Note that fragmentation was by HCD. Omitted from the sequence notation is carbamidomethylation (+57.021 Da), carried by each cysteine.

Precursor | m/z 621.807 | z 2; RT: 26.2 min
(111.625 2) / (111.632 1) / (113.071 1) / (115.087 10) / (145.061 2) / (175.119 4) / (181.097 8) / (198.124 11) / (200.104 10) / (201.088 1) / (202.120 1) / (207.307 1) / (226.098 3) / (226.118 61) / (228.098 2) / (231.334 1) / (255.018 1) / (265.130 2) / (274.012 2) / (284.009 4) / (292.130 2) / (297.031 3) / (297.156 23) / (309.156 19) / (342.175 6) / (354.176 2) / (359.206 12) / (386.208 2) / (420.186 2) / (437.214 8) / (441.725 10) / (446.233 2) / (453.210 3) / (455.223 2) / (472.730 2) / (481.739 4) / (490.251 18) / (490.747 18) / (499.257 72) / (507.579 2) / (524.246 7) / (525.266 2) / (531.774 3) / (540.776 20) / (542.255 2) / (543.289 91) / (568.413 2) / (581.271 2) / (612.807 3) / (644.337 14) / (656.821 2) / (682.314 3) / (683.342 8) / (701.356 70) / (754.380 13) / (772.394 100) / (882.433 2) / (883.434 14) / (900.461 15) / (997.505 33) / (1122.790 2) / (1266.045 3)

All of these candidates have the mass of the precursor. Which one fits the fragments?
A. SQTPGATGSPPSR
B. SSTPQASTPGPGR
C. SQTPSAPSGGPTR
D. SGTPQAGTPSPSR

D, sequence SGTPQAGTPSPSR. b and y ions with a match: 6 for A, 2 for B, 1 for C and 12 for D.

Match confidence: very high, 99%
Peak assignments: 175.119 [y1]; 359.206 [y3]; 446.233 [y4]; 543.289 [y5]; 644.337 [y6]; 701.356 [y7]; 772.394 [y8]; 900.461 [y9]; 997.505 [y10]; 499.257 [y10++]; 145.061 [b2]; 542.255 [b6]; 342.175 [y3-NH3]; 683.342 [y7-H2O]; 754.380 [y8-H2O]; 883.434 [y9-NH3]; 441.725 [y9-H2O++]; 490.251 [y10-H2O++]; 490.747 [y10-NH3++]; 540.776 [y11-H2O++]; 228.098 [b3-H2O]; 453.210 [b5-H2O]; 524.246 [b6-H2O]; 581.271 [b7-H2O]; 682.314 [b8-H2O]; 612.807 [prec-H2O++]; 198.124 [internal PQ-CO]; 200.104 [internal QA]; 226.118 [internal PQ]; 297.156 [internal PQA]; 354.176 [internal PQAG]; 455.223 [internal PQAGT]